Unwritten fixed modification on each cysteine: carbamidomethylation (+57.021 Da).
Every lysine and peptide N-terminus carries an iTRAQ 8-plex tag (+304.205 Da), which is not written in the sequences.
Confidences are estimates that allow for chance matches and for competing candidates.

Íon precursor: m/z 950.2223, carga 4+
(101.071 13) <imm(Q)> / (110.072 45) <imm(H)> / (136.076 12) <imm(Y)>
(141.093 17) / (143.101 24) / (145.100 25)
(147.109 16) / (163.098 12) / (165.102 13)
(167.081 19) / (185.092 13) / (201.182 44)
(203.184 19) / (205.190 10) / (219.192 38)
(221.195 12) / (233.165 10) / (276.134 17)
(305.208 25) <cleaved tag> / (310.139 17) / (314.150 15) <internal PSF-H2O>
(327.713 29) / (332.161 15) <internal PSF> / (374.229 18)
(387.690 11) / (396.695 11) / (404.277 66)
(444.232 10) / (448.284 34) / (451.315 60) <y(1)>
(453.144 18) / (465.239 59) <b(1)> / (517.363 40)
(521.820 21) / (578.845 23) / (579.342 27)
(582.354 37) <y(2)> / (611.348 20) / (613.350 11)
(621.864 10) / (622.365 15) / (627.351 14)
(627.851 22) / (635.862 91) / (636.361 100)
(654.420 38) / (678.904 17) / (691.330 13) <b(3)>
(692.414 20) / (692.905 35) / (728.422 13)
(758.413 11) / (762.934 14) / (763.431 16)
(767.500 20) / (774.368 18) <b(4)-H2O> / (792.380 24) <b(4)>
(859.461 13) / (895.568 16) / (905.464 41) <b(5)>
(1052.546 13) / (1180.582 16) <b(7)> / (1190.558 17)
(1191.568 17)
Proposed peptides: {"CPETLFQPSFIGMESAGIHETTYNSIMK at M+1": "60%", "CPETLFQPSFIGMESAGIHETTYN[Deamidated]SIMK": "15%", "other": "25%"}
Neutral mass: 3796.860 Da (M+1 peak)

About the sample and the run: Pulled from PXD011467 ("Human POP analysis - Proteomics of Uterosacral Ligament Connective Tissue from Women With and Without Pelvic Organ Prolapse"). Sample source (organism): Homo sapiens. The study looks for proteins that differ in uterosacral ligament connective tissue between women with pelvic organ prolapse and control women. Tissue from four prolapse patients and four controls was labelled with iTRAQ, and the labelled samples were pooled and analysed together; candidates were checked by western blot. Sample conditions: material: uterosacral ligament connective tissue. Protease for the digest: trypsin. Acquired on Q Exactive.